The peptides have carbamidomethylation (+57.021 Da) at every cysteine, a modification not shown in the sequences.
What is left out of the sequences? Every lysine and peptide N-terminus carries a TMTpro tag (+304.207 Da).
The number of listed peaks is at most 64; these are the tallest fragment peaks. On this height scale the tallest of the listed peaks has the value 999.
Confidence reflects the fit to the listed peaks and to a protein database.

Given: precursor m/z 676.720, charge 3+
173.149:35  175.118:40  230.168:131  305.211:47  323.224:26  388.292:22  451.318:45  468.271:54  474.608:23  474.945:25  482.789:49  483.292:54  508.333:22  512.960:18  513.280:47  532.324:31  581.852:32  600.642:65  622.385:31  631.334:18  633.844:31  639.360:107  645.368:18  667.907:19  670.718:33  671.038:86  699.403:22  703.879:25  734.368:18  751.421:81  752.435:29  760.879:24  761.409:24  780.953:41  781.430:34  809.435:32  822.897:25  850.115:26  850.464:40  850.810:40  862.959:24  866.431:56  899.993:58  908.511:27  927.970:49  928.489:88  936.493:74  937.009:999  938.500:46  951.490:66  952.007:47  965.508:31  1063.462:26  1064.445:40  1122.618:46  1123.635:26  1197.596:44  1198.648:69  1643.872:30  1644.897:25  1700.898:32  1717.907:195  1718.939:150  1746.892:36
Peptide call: YYKVDENGK
Confidence in the match: 0.90
Molecular formula: C74[13C]21H149N15[15N]6O26
Matched intensity: 20%
Cleavages seen: 8 of 8
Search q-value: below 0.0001
Precursor neutral mass: 2027.138 Da
Residues the ladder does not order: none
Peak assignments: 305.211 intact tag, 451.318 y1, 468.271 b1, 508.333 y2, 532.324 b3++, 581.852 b4++, 622.385 y3, 631.334 b2, 639.360 b5++, 670.718 parent-H2O+++, 671.038 parent-NH3+++, 699.403 y7++, 703.879 b6++, 751.421 y4, 780.953 y8++, 866.431 y5, 965.508 y6

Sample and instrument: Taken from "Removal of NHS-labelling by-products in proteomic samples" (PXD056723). The study's record names Homo sapiens and Bos taurus. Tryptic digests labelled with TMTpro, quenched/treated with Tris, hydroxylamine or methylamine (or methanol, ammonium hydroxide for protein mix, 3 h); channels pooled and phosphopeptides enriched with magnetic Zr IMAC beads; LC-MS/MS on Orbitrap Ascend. Recorded for this sample: strain: Expi293; material: cell line tryptic peptides; treatment: Tris quench. Digestion of the proteins employed trypsin. Instrument: Orbitrap Ascend, HCD.